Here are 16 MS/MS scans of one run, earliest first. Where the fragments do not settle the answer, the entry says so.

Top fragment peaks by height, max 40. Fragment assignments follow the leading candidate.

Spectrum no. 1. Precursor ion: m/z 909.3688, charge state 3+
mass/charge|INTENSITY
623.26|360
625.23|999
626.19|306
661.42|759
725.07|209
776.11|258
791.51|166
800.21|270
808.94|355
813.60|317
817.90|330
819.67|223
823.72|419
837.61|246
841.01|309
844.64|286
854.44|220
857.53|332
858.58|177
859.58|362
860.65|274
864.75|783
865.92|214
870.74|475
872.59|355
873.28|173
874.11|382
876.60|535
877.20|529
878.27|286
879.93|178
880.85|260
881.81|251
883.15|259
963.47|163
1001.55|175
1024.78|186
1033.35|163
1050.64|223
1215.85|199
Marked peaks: y6 (661.42), y8 +PV (857.53), y10 +GS (1001.55), y15++ (776.11), b20++ (1033.35), b13-H3PO4++ (623.26), p-H3PO4+++ (876.60), y8 isotope (858.58)
What it could be:
* ASS(ph)DGEGTM(ox)SRPAS(ph)VDGSPVSPSTNR isolated at M+1 (prob. 0.10)
* AS(ph)SDGEGTM(ox)SRPAS(ph)VDGSPVSPSTNR isolated at M+1 (prob. 0.10)
* ASS(ph)DGEGTM(ox)SRPASVDGS(ph)PVSPSTNR isolated at M+1 (prob. 0.05)
* AS(ph)SDGEGTM(ox)SRPASVDGS(ph)PVSPSTNR isolated at M+1 (prob. 0.05)
* other (prob. 0.70)
These differ only in where the modification sits.

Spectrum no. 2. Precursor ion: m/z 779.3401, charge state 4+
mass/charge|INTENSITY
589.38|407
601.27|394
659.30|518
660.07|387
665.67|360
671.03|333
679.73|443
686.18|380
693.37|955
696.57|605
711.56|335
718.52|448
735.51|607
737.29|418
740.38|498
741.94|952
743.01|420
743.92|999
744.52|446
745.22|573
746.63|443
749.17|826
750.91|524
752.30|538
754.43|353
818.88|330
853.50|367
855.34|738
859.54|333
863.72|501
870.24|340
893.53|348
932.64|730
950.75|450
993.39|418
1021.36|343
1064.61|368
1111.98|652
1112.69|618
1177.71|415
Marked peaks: no assignments
What it could be: no reliable match

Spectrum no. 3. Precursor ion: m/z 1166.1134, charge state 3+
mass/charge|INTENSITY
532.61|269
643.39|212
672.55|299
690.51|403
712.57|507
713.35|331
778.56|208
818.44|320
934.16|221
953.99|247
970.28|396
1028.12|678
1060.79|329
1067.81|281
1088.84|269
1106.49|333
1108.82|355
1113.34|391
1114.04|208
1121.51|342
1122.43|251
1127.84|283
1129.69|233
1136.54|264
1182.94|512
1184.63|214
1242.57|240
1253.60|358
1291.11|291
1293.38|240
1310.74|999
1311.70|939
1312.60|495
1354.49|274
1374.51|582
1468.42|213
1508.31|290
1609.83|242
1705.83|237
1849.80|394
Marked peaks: y5 (532.61), y7 +GT (690.51), y12 (1253.60), y13 +G (1310.74), y14++ +I (712.57), y16 +GE (1609.83), y18++ +EQ (934.16), y25++ (1374.51), b12 (1113.34), b13 +E (1242.57), b22++ (1121.51), y7-H2O (672.55), b8-H2O (643.39), b27-H3PO4++ (1354.49), y13 isotope (1311.70)
What it could be:
* EGGGDSSASS[+79.9663]PTEEEQEQGEIGAC[+58.0055]SDEGTAQEGK isolated at M+2 (prob. 0.25)
* EGGGDSSASS[+79.9663]PTEEEQEQ[+0.9840]GEIGAC[+58.0055]SDEGTAQEGK isolated at M+1 (prob. 0.20)
* EGGGDSSASS[+79.9663]PTEEEQ[+0.9840]EQGEIGAC[+58.0055]SDEGTAQEGK isolated at M+1 (prob. 0.20)
* EGGGDSSAS[+79.9663]SPTEEEQEQGEIGAC[+58.0055]SDEGTAQEGK isolated at M+2 (prob. 0.05)
* other (prob. 0.30)

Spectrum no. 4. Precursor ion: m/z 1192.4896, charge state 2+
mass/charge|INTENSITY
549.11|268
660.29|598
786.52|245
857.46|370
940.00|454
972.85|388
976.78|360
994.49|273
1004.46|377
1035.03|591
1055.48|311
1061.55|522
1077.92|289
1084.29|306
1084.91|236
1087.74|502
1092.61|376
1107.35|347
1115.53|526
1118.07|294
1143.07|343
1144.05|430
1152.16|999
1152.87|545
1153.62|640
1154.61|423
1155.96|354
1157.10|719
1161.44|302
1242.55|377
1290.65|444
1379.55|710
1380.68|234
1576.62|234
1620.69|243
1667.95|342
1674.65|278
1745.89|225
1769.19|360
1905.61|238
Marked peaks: y4 (660.29), y10 (1379.55), b7 (857.46), b8 +F (1004.46), b9 +G (1061.55), y10 isotope (1380.68)
What it could be:
* TVHDM(ox)EQFGQQQYDIY(ph)ER isolated at M+1 (prob. 0.30)
* TVHDM(ox)EQFGQQQ(deam)YDIY(ph)ER (prob. 0.05)
* TVHDM(ox)EQFGQQQY(ph)DIYER isolated at M+1 (prob. 0.05)
* TVHDM(ox)EQFGQQ(deam)QYDIY(ph)ER (prob. 0.05)
* other (prob. 0.55)

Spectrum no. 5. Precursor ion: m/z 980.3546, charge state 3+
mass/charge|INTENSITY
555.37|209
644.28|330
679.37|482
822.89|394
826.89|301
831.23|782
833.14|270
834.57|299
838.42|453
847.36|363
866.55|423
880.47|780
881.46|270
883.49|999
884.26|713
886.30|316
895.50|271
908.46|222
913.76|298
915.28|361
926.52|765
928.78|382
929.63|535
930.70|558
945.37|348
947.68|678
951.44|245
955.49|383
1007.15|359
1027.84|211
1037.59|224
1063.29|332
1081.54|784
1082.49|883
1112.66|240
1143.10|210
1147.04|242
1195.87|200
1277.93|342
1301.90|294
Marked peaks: no assignments
What it could be: no peptide assigned

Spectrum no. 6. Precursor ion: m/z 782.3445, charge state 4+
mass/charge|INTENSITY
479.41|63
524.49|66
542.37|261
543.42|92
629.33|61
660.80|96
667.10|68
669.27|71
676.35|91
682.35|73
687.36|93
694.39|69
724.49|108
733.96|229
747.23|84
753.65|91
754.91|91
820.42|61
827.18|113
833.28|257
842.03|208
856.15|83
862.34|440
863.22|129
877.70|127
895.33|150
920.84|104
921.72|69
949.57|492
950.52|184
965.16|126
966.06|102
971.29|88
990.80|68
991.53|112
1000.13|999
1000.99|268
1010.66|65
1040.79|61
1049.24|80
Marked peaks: y6 (676.35), y13++ (842.03), y14++ +A (877.70), y15++ +S (920.84), y16++ +G (949.57), y17++ +T (1000.13), y17+++ (667.10), y22+++ (833.28), y23+++ +S (862.34), y24+++ +V (895.33), y26+++ +EV (971.29), b5 (542.37), b6 +S (629.33), y17-H2O++ (990.80), b10-H2O (1010.66), b5 isotope (543.42)
What it could be:
* TLEVVSPSQSVTGSAGHTPY(ph)Y(ph)QSPTDEK isolated at M+1 (prob. 0.35)
* TLEVVSPSQSVTGSAGHTPYY(ph)QS(ph)PTDEK isolated at M+1 (prob. 0.10)
* TLEVVSPSQSVTGSAGHT(ph)PY(ph)YQSPTDEK isolated at M+1 (prob. 0.10)
* TLEVVSPSQSVTGSAGHTPY(ph)YQS(ph)PTDEK isolated at M+1 (prob. 0.05)
* other (prob. 0.40)
These differ only in where the modification sits.

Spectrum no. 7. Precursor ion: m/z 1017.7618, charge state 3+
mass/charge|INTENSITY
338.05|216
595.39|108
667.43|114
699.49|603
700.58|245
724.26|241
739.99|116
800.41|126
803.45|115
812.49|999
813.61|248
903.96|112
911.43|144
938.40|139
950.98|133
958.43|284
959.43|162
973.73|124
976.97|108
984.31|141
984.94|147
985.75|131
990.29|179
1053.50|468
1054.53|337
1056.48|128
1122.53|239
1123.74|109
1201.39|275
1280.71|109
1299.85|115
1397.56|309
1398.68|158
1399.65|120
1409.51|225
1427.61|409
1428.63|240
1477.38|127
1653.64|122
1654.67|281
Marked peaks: y2 +YR (338.05), y5 +AAD (595.39), y6 +E (724.26), y8 +SM(ox) (958.43), y9 +Y(ph) (1201.39), y11 +PV (1397.56), y11++ (699.49), y13++ +PE (812.49), y24+++ (950.98), b6 (800.41), b9 +GPV (1053.50), b13 (1427.61), b15 +PE (1653.64), b23++ (1299.85), b10-H2O (1122.53), y13-H2O++ or y21+++ (803.45), y8 isotope (959.43), b9 isotope (1054.53), y11 isotope (1398.68), b13 isotope (1428.63)
What it could be:
* AELSY(ph)RGPVSGTEPEPVY(ph)SM(ox)EAADYR isolated at M+1 (prob. 0.75)
* AELSYRGPVS(ph)GTEPEPVY(ph)SM(ox)EAADYR isolated at M+1 (prob. 0.05)
* other (prob. 0.20)
These differ only in where the modification sits.

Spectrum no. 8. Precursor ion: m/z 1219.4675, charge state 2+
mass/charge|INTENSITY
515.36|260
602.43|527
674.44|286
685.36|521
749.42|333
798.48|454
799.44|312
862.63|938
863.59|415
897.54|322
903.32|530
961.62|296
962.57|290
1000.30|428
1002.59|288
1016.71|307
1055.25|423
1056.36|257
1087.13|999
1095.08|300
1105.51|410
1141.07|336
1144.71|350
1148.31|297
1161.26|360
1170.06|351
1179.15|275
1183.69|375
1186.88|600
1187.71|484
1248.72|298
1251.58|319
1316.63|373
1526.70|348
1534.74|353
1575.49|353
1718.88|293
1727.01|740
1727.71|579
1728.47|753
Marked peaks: y5 (515.36), y6 +S (602.43), y7 +M[+15.9949] (749.42), y8 +L (862.63), y9 +V (961.62), y13 (1534.74), y20++ (1183.69), b5 (674.44), b8 +GGD (903.32), b10 +SD (1105.51), b13 +QY[+79.9663]V (1575.49), y8 isotope (863.59)
What it could be:
* APY[+79.9663]TC[+58.0055]GGDSDQY[+79.9663]VLM[+15.9949]SSPVGR isolated at M+1 (prob. 0.75)
* APY[+79.9663]TC[+58.0055]GGDS[+79.9663]DQYVLM[+15.9949]SSPVGR isolated at M+1 (prob. 0.05)
* other (prob. 0.20)
These differ only in where the modification sits.

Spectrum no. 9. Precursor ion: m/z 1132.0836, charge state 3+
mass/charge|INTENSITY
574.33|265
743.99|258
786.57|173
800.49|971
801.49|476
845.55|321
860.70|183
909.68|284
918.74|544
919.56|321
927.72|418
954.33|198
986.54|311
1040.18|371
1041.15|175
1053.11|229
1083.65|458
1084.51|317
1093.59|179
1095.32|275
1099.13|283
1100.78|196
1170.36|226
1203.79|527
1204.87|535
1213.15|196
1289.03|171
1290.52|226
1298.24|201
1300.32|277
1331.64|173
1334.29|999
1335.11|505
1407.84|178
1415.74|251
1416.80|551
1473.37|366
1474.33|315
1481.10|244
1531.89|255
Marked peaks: y6 (574.33), y8 +PE (800.49), y10 +GE (986.54), y13++ +RTY(ph) (743.99), y16++ +FTT (918.74), y17++ +Y(ph) (1040.18), y21++ (1334.29), y22++ +Y (1415.74), y23++ +D (1473.37), b17++ (1204.87), b19++ +GE (1298.24), y16-H2O++ (909.68), b7-NH3 (954.33), b19-H2O++ (1289.03), b23-H2O++ (1481.10), y18++ or b16++ (1083.65), y8 isotope (801.49)
What it could be:
* GYNDDYY(ph)EESY(ph)FTTRTY(ph)GEPESAGPSR (prob. 0.85)
* other (prob. 0.15)

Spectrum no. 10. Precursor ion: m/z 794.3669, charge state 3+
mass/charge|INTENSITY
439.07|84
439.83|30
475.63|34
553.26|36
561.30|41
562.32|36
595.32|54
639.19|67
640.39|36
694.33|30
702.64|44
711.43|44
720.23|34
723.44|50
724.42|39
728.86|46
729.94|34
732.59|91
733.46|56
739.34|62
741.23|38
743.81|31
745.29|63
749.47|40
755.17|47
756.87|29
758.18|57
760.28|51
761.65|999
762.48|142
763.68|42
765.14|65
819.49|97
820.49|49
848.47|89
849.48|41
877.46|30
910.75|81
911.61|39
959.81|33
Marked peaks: y5 (595.32), y6 +V (694.33), b6 (561.30), b8 +PC[+58.0055] (819.49), y15-H3PO4++ or y14++ (732.59), y17++ or y18-H3PO4++ (910.75), p-H3PO4+++ (761.65), b8 isotope (820.49)
What it could be:
* VPPAPVPC[+58.0055]PPPS[+79.9663]PGPSAVPSS[+79.9663]PK isolated at M+1 (prob. 0.50)
* VPPAPVPC[+58.0055]PPPS[+79.9663]PGPSAVPS[+79.9663]SPK isolated at M+1 (prob. 0.15)
* other (prob. 0.35)
These differ only in where the modification sits.

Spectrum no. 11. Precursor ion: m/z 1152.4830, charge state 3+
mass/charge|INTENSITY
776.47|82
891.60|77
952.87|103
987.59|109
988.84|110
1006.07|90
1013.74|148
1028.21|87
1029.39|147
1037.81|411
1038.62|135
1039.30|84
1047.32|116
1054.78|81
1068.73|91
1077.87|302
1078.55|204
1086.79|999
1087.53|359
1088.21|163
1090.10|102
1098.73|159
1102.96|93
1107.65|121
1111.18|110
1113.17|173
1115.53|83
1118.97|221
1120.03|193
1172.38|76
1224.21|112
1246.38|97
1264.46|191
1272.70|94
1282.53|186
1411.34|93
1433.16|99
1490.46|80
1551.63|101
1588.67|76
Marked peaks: no assignments
What it could be: not identified

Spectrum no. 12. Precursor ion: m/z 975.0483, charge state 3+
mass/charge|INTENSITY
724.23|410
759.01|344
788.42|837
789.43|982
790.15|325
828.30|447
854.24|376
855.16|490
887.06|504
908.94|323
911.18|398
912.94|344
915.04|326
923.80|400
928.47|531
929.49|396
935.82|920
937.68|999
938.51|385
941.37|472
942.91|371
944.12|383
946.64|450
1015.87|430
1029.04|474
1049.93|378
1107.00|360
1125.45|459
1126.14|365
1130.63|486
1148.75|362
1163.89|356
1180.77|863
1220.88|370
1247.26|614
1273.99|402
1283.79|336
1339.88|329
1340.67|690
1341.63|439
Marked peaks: y17++ (1125.45), y21++ (1340.67), y6 or b7 (788.42)
What it could be:
* NEDADENY(ph)FIN(deam)EEDENLPHYDEK (prob. 0.20)
* NEDADEN(deam)Y(ph)FINEEDENLPHYDEK (prob. 0.15)
* NEDADENY(ph)FINEEDENLPHYDEK isolated at M+1 (prob. 0.15)
* NEDADENY(ph)FINEEDEN(deam)LPHYDEK (prob. 0.05)
* other (prob. 0.45)
Either deamidation, or the instrument picked a heavier isotope.

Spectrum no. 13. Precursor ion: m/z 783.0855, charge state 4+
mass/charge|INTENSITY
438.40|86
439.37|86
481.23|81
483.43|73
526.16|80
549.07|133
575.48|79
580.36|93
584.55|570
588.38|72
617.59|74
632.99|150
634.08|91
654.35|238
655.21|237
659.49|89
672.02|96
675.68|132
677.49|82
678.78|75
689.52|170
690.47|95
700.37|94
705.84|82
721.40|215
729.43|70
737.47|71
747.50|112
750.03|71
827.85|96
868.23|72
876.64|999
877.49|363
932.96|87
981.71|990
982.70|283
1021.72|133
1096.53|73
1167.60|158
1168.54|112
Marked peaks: y3 +TYR (439.37), y14++ (827.85), y15++ +P (876.64), y16++ +L (932.96), y17++ +P (981.71), y18+++ +A (678.78), b4 (438.40), b6 +AA (580.36), b10 (1096.53), b10++ (549.07), b11 +A (1167.60), b11++ (584.55), b12++ +P (632.99), b13++ +L (689.52), y5-H2O or y19+++ (721.40), b11 isotope (1168.54)
What it could be:
* SHNVAAGSY(ph)EAPLPPGSFHGDFAY(ph)GTYR isolated at M+1 (prob. 0.45)
* SHNVAAGSY(ph)EAPLPPGSFHGDFAYGTY(ph)R isolated at M+1 (prob. 0.20)
* SHNVAAGSY(ph)EAPLPPGS(ph)FHGDFAYGTYR isolated at M+1 (prob. 0.15)
* other (prob. 0.20)
These differ only in where the modification sits.

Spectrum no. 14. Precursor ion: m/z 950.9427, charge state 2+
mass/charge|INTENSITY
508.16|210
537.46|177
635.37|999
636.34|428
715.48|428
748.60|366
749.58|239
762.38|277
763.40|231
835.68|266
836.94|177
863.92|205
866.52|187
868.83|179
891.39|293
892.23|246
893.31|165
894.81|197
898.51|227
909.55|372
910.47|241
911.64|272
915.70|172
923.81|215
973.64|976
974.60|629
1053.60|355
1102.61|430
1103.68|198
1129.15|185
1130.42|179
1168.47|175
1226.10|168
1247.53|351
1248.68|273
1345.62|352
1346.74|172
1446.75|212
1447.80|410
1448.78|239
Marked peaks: y5 (635.37), y6 +L (748.60), y8 +PQ (973.64), y9 +E (1102.61), y10 +Y(ph) (1345.62), y11 +T (1446.75), b5-H2O (537.46), b10-H2O (1247.53), y5 isotope (636.34), y8 isotope (974.60), y9 isotope (1103.68), b10-H2O isotope (1248.68), y10 isotope (1346.74)
What it could be:
* EPNLTY(ph)EPQLPYVEK isolated at M+1 (prob. 0.80)
* other (prob. 0.20)

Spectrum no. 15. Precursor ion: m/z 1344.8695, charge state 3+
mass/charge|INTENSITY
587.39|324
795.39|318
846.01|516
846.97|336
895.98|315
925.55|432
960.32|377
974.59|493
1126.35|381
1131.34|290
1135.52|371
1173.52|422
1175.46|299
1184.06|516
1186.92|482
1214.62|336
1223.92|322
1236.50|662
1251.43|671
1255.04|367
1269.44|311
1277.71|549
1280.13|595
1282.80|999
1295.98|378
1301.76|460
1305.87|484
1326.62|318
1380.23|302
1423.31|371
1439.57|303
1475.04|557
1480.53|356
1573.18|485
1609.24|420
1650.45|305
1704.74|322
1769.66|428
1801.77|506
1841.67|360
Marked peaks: no assignments
What it could be: unassigned

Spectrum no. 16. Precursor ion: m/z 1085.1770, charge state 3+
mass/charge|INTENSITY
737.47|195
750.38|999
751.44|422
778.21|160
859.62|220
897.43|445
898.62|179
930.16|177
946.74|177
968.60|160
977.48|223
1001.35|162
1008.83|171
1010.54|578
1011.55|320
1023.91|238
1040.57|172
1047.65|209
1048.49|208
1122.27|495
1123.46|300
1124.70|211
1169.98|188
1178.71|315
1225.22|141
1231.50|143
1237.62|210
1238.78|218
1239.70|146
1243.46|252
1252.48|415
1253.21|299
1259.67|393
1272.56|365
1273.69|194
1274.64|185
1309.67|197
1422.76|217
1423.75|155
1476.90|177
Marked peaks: y6 (750.38), y7 +M(ox) (897.43), y8 +I (1010.54), y10 +NI (1237.62), y12 +NA (1422.76), y17++ (1040.57), y21++ (1259.67), b18++ (1008.83), b20++ +NI (1122.27), b22++ +IM(ox) (1252.48), y6 isotope (751.44), y7 isotope (898.62), y8 isotope (1011.55), y12 isotope (1423.75)
What it could be:
* VVLHDGDPN(deam)EPVSDY(ph)INANIIM(ox)PEFETK (prob. 0.30)
* VVLHDGDPNEPVSDY(ph)INANIIM(ox)PEFETK isolated at M+1 (prob. 0.25)
* VVLHDGDPNEPVSDY(ph)IN(deam)ANIIM(ox)PEFETK (prob. 0.15)
* VVLHDGDPNEPVSDY(ph)INAN(deam)IIM(ox)PEFETK (prob. 0.15)
Either deamidation, or the instrument picked a heavier isotope.

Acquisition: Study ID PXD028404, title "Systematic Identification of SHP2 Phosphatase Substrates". In terms of species, the sample is from Homo sapiens. The study identifies direct substrates of the tyrosine phosphatase SHP2 (PTPN11) by combining three phosphoproteomic experiments in SHP2-knockout HEK293 cells re-expressing wild-type or substrate-trapping (C459S/D425A) SHP2 after EGF stimulation. The experiments are pull-down of the trapping mutant complex, global phosphotyrosine profiling, and an in vitro dephosphorylation assay of vanadate-released trapped substrates. DOK1 pull-downs were used for validation. Conditions of this sample: strain: HEK293 SHP2 knockout; material: cells; genotype: SHP2 C459S/D425A substrate-trapping mutant; treatment: EGF; extract: SHP2 substrate-trap immunoprecipitation, PolyMAC phosphopeptide enrichment. Proteins were subjected to digestion with trypsin. The peptide ions were fragmented by CID; the mass spectrometer was LTQ Orbitrap Velos. Fragments were measured at unit resolution, so match them within 0.5 m/z.